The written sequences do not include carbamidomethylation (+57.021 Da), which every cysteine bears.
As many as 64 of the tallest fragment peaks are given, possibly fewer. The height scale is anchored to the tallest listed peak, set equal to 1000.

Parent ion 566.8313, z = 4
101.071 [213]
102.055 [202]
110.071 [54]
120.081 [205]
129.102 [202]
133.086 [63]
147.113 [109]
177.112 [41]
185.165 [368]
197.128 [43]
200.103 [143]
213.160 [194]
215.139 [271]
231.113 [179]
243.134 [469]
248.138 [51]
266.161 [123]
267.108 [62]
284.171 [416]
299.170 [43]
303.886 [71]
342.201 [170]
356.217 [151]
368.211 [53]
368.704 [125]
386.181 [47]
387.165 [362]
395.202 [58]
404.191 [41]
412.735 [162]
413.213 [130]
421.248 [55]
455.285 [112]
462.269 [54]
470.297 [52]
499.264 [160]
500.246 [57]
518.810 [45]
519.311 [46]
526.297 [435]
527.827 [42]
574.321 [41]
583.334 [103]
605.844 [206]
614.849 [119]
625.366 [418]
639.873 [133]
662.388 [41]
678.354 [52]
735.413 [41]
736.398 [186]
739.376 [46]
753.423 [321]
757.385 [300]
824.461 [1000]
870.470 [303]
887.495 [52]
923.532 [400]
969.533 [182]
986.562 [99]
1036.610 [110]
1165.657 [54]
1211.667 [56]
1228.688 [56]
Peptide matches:
- QFQLKEIVLELVAQVLEHK [99%]
Chemical formula: C105H174N26O29
Protein match: Calsequestrin-2 (CASQ2, O14958)
Protein's organism: Homo sapiens
Assigned peaks: 147.113 = y1 +K, 284.171 = y2 +H, 413.213 = y3 +E, 526.297 = y4 +L, 625.366 = y5 +V, 753.423 = y6 +Q, 824.461 = y7 +A, 412.735 = y7++, 923.532 = y8 +V, 462.269 = y8++, 1036.610 = y9 +L, 518.810 = y9++, 1165.657 = y10 +E, 583.334 = y10++, 639.873 = y11++ +L, 404.191 = b3 +QFQ, 887.495 = b7, 986.562 = b8 +V, 1228.688 = b10 +LE, 614.849 = b10++, 129.102 = y1-H2O, 266.161 = y2-H2O, 395.202 = y3-H2O, 735.413 = y6-H2O, 736.398 = y6-NH3, 368.211 = y6-H2O++, 368.704 = y6-NH3++, 574.321 = y10-H2O++, 386.181 = b3-H2O, 387.165 = b3-NH3, 499.264 = b4-H2O, 500.246 = b4-NH3, 757.385 = b6-NH3, 870.470 = b7-NH3, 969.533 = b8-NH3, 1211.667 = b10-NH3, 605.844 = b10-H2O++, 662.388 = b11-H2O++, 101.071 = a1, 248.138 = a2, 185.165 = int IV-CO, 200.103 = int AQ, 213.160 = int IV, 215.139 = int EI-CO, 243.134 = int EI, 267.108 = int EH, 299.170 = int VAQ, 342.201 = int EIV, 356.217 = int LEL, 455.285 = int EIVL, 470.297 = int KEIV, 102.055 = imm(E), 110.071 = imm(H), 120.081 = imm(F), 519.311 = y9++ iso1

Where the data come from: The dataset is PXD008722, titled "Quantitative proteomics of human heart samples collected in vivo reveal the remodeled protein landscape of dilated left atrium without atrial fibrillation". The sample was sourced from Homo sapiens. Digested with trypsin. Spectra were recorded on Q Exactive using HCD fragmentation.